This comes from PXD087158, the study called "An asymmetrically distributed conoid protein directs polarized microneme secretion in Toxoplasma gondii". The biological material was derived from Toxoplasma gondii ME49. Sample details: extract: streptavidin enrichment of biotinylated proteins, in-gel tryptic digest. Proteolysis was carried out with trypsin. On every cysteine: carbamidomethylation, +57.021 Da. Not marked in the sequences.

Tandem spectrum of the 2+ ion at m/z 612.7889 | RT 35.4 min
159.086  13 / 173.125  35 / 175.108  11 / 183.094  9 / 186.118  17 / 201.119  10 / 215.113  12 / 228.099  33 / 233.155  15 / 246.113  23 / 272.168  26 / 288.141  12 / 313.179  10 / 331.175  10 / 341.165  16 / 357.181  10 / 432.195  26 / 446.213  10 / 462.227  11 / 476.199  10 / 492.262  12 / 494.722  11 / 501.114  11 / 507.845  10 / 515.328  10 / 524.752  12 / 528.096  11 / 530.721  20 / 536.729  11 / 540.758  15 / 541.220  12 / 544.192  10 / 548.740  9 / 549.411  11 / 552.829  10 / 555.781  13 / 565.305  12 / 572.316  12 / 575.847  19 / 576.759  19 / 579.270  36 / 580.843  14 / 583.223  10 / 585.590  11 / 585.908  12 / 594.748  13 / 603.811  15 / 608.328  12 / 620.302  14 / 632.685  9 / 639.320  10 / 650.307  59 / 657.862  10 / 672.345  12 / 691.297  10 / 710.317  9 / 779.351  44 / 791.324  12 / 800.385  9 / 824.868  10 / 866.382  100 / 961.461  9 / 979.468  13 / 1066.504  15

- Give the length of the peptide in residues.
  It contains 11 residues.

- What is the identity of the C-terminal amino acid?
  R = arginine.

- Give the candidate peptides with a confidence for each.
  ASSLSEAFCPR (confident, 99%)

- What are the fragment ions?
  228.099 = b(3)-H2O, 272.168 = y(2), 476.199 = internal AFCP, 524.752 = y(9)-H2O++, 579.270 = y(4), 650.307 = y(5), 779.351 = y(6), 866.382 = y(7), 961.461 = y(8)-H2O, 979.468 = y(8), 1066.504 = y(9)

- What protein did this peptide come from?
  AP2 domain transcription factor AP2XI-2 (AP2XI2, A0A125YJB8), residues 1305 to 1315.